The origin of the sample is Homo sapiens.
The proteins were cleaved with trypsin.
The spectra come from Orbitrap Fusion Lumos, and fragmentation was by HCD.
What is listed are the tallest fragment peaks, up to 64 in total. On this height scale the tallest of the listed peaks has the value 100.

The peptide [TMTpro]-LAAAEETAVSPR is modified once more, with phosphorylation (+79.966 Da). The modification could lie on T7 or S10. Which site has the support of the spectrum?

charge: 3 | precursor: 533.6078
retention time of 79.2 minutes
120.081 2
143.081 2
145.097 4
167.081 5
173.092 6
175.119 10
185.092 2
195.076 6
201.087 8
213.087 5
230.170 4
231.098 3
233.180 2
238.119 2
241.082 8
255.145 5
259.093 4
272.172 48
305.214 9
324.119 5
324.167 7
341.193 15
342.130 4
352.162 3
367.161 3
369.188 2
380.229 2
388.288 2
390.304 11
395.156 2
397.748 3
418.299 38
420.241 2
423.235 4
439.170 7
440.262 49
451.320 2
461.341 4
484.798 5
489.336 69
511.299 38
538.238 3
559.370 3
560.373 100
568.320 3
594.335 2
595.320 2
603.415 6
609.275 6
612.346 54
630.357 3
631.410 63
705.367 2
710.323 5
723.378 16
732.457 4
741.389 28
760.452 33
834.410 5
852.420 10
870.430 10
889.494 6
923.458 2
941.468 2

Looking at y3 at 439.170, y4 at 538.238 and y5 at 609.275, the match is with S10, not with T7. The location is S10: [TMTpro]-LAAAEETAVS[Phospho]PR.

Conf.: 99%
Marked peaks:
143.08	int(AA)
145.10	int(TA-CO)
173.09	int(TA)
175.12	y1
201.09	int(AE)
213.09	int(ET-H2O)
231.10	int(ET)
241.08	int(EE-H2O)
255.15	y2-NH3
259.09	int(EE)
272.17	y2
305.21	cleaved tag
341.19	y3-H3PO4
390.30	a1
418.30	b1
439.17	y3
440.26	y4-H3PO4
461.34	a2
489.34	b2
511.30	y5-H3PO4
538.24	y4
560.37	b3
603.42	a4
609.28	y5
612.35	y6-H3PO4
631.41	b4
710.32	y6
732.46	a5
741.39	y7-H3PO4
760.45	b5
870.43	y8-H3PO4
889.49	b6
941.47	y9-H3PO4